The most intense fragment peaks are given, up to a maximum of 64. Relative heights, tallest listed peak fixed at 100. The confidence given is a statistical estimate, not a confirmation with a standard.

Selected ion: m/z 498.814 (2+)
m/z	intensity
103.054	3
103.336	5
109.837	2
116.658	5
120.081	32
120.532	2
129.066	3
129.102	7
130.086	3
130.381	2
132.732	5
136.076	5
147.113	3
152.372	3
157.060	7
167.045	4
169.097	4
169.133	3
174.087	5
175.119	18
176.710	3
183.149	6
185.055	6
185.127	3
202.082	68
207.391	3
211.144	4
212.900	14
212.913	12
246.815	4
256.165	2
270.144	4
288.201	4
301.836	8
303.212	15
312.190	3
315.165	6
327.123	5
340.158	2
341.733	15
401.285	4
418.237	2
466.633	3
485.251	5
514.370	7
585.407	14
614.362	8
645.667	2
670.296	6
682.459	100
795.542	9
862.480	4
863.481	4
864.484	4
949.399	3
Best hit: SNLPALLIR
Match probability: 99%
Also possible: none
Mods: none | Chemical formula: C45H81N13O12 | Matched intensity: 57% | Bonds covered: 7 of 8 | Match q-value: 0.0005 | Protein match: Testican-2 (Spock2, A0A2B4RWG8) | Location: 186-194
Annotation:
103.054	3	n/a
103.336	5	n/a
109.837	2	n/a
116.658	5	n/a
120.081	32	n/a
120.532	2	n/a
129.066	3	n/a
129.102	7	n/a
130.086	3	n/a
130.381	2	n/a
132.732	5	n/a
136.076	5	n/a
147.113	3	n/a
152.372	3	n/a
157.060	7	n/a
167.045	4	n/a
169.097	4	internal PA
169.133	3	n/a
174.087	5	a2+
175.119	18	y1+
176.710	3	n/a
183.149	6	internal LP-CO
185.055	6	b2-NH3+
185.127	3	internal AL
202.082	68	b2+
207.391	3	n/a
211.144	4	internal LP
212.900	14	n/a
212.913	12	n/a
246.815	4	n/a
256.165	2	n/a
270.144	4	n/a
288.201	4	y2+
301.836	8	n/a
303.212	15	n/a
312.190	3	n/a
315.165	6	b3+
327.123	5	n/a
340.158	2	n/a
341.733	15	y6++
401.285	4	y3+
418.237	2	n/a
466.633	3	n/a
485.251	5	n/a
514.370	7	y4+
585.407	14	y5+
614.362	8	n/a
645.667	2	n/a
670.296	6	n/a
682.459	100	y6+
795.542	9	y7+
862.480	4	n/a
863.481	4	n/a
864.484	4	n/a
949.399	3	n/a

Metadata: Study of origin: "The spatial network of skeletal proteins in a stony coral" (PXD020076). The sample was sourced from Stylophora pistillata. Experimental condition: material: skeleton (cleaned skeletal powder); treatment: BS3 cross-linking; extract: EDTA-soluble skeletal organic matrix. Cleaved with trypsin. Measurements were performed with Q Exactive HF as the instrument.